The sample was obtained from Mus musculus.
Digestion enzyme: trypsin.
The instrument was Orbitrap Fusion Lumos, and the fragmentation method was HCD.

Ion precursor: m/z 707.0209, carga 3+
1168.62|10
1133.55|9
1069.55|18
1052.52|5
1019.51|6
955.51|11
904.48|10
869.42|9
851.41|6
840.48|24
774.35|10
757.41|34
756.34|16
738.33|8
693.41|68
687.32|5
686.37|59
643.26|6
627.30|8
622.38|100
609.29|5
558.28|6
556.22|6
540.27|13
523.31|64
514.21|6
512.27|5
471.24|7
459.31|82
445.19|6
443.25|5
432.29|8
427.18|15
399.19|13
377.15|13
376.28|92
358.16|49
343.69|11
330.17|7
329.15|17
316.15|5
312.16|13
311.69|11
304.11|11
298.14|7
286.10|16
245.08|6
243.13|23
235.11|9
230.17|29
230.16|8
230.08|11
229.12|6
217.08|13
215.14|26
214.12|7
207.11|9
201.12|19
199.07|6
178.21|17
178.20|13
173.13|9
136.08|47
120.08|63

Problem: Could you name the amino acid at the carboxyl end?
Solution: Lysine (K).

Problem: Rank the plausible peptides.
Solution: LEDLSESIVNDFAYM(ox)K(tmt), probability 99%

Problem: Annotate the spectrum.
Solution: 120.08 is immonium F; 136.08 is immonium Y; 173.13 is LS-CO internal; 199.07 is SE-H2O internal; 201.12 is LS internal; 207.11 is AY-CO internal; 214.12 is VN internal; 215.14 is a2+; 217.08 is SE internal; 229.12 is DL internal; 230.08 is ND internal; 230.17 is cleaved tag; 235.11 is AY internal; 243.13 is b2+; 245.08 is ED internal; 286.10 is SES-H2O internal; 298.14 is DLS-H2O internal; 304.11 is SES internal; 311.69 is y3-CH4SO++; 316.15 is DLS internal; 329.15 is VND internal; 330.17 is a3+; 343.69 is y3++; 358.16 is b3+; 376.28 is y1+; 377.15 is NDF internal; 443.25 is a4+; 445.19 is EDLS internal; 459.31 is y2-CH4SO+; 471.24 is b4+; 523.31 is y2+; 540.27 is b5-H2O+; 558.28 is b5+; 622.38 is y3-CH4SO+; 686.37 is y3+; 687.32 is b6+; 693.41 is y4-CH4SO+; 756.34 is b7-H2O+; 757.41 is y4+; 774.35 is b7+; 840.48 is y5-CH4SO+; 869.42 is b8-H2O+; 904.48 is y5+; 955.51 is y6-CH4SO+; 1019.51 is y6+; 1069.55 is y7-CH4SO+; 1133.55 is y7+; 1168.62 is y8-CH4SO+

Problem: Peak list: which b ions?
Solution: b2, b3, b4, b5, b6 and b7.

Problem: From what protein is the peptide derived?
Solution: Transmembrane emp24 domain-containing protein 10 (Tmed10, Q9D1D4), residues 154 to 169.

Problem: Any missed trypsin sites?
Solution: The peptide contains none.